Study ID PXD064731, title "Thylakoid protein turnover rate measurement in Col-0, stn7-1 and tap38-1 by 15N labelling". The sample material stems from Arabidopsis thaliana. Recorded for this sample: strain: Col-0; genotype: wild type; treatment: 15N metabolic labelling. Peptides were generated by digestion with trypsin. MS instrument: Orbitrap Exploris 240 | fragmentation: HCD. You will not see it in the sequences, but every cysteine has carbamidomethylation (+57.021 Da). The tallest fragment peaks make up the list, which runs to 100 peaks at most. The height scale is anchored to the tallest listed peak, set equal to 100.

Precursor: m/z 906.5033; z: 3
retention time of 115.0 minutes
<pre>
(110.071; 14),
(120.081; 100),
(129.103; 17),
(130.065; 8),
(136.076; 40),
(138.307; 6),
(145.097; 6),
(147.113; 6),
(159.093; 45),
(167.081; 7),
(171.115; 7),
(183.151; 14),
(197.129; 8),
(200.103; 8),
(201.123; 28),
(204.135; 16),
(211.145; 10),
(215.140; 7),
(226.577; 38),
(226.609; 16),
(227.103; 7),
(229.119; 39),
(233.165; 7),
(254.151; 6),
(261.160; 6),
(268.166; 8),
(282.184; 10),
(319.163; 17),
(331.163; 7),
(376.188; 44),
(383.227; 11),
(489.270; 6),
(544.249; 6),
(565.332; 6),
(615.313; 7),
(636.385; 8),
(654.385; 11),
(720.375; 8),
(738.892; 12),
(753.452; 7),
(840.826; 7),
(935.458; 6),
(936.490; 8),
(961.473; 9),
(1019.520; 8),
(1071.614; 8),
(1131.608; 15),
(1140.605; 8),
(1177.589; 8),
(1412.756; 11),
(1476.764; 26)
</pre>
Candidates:
* DLFLPSVVSLAVPLALM[+15.9949]SLTSEVN[+0.9840]GK - highly likely, 90%
PTMs: oxidation on M17 and deamidation on N24
Share of listed intensity explained: 56%
Bond coverage: 8 of 25
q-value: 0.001
Order taken from the database: D1-L2, P5-L10, A11-V12, P13-V23
Peaks accounted for:
* 147.113 = y1
* 204.135 = y2
* 319.163 = y3
* 1476.764 = y14
* 738.892 = y14 2+
* 229.119 = b2
* 376.188 = b3
* 489.270 = b4
* 1071.614 = b10
* 129.103 = y1-H2O
* 1177.589 = y11-H2O
* 201.123 = a2
* 171.115 = internal AV
* 183.151 = internal LP-CO
* 197.129 = internal VP
* 211.145 = internal LP
* 215.140 = internal LT
* 233.165 = internal LF-CO
* 261.160 = internal LF
* 268.166 = internal AVP
* 282.184 = internal PLA
* 383.227 = internal PSVV
* 120.081 = Imm-F